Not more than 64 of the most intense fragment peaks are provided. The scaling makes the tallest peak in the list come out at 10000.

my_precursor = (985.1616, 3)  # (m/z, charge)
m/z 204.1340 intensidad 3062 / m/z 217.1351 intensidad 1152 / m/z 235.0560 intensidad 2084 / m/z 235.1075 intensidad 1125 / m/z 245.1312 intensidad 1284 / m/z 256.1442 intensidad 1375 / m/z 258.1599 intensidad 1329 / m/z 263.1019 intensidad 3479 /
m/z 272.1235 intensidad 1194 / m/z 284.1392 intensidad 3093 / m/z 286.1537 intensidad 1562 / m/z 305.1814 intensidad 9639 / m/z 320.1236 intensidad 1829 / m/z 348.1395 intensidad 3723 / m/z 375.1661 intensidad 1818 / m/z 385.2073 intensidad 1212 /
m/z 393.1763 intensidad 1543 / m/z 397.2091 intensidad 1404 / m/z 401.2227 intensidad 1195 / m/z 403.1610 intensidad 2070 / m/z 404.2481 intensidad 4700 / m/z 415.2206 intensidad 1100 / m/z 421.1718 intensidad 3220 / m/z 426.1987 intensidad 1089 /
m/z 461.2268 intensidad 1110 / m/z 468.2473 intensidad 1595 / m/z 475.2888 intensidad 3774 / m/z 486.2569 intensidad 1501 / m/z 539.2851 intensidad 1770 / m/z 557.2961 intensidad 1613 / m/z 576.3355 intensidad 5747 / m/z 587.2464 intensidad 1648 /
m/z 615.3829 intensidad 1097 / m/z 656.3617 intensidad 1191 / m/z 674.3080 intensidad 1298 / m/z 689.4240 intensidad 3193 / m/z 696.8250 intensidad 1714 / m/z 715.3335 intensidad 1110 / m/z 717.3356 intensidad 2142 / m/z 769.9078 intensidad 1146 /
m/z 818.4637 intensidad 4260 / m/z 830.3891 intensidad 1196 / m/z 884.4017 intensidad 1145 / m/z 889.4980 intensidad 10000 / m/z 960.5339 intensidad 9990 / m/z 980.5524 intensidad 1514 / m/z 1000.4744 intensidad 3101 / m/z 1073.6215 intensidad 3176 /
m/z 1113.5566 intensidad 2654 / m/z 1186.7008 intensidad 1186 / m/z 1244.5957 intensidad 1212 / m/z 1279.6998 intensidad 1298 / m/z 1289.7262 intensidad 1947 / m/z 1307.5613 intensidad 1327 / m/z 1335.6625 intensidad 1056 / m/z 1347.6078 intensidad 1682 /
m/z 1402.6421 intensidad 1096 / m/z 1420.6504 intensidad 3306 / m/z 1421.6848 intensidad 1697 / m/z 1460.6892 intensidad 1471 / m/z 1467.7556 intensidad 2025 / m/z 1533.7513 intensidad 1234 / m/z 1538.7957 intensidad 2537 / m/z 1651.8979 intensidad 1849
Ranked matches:
- FDGTPWSTDKDGIIMCLLAAEITAVTGK (0.99)
PTMs: none; Elemental formula: C131H209N31O42S2; Mass error: +0.6 ppm; Protein match: Phosphoglucomutase (pgm, P36938); Residues the ladder does not order: F1-D2, P5-G12, I14-M15, G27-K28
Fragment assignments:
204.13,y2
217.14,internal-IM-CO
235.06,internal-MC
235.11,a2
245.13,internal-IM
256.14,internal-PW-CO
263.10,b2
272.12,internal-AAE
284.14,internal-PW
305.18,y3
320.12,b3
348.14,internal-IMC
375.17,internal-WST
385.21,internal-LAAE
393.18,a4
401.22,y8-NH3^2
403.16,b4-H2O
404.25,y4
415.22,internal-AEIT
421.17,b4
461.23,internal-IIMC
475.29,y5
576.34,y6
587.25,internal-PWSTD
689.42,y7
818.46,y8
884.40,b16^2
889.50,y9
960.53,y10
1073.62,y11
1186.70,y12
1289.73,y13
1307.56,b12
1402.64,b13-H2O
1420.65,b13

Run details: Biological source: Escherichia coli. Proteins were subjected to digestion with trypsin. MS/MS on Q Exactive, fragmentation by HCD.